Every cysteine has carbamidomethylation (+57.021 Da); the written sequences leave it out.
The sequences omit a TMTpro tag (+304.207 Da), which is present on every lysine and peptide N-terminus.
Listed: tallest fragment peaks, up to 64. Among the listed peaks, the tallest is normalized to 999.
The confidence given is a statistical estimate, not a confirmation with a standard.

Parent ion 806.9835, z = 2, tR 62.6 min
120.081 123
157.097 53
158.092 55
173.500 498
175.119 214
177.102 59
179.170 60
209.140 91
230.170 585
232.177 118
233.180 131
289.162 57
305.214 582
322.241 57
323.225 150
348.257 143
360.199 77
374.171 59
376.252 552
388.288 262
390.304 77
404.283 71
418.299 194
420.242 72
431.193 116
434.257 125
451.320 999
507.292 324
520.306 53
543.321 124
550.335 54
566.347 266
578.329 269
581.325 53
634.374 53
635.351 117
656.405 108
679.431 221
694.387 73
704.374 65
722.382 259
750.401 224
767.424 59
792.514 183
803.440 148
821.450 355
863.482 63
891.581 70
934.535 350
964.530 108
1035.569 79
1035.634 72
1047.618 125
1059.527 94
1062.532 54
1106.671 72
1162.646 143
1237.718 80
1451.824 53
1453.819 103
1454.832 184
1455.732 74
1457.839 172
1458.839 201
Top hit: AMAGSVLLDK
Probability correct: 99%
PTMs: only the fixed ones
Precursor mass error: +0.6 ppm
Explained intensity: 52%
Cleavages seen: 9 of 9
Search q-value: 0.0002
Source protein: Cytoplasmic FMR1-interacting protein (Cyfip2, A0A0G2JT63)
Species: Rattus norvegicus
Measured neutral mass: 1611.952 Da
Annotation:
  451.32 y1
  566.35 y2
  679.43 y3
  792.51 y4
  891.58 y5
  1035.63 y7
  1106.67 y8
  1237.72 y9
  376.25 b1
  507.29 b2
  578.33 b3
  635.35 b4
  722.38 b5
  821.45 b6
  934.54 b7
  1047.62 b8
  1162.65 b9
  704.37 b5-H2O
  803.44 b6-H2O
  348.26 a1
  550.34 a3
  694.39 a5
  305.21 tag ion

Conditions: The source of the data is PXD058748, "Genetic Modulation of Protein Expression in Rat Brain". The sample was prepared from Rattus norvegicus. Recorded for this sample: material: whole brain. For digestion, trypsin was used. Precursors were fragmented using HCD; instrument: Orbitrap Fusion.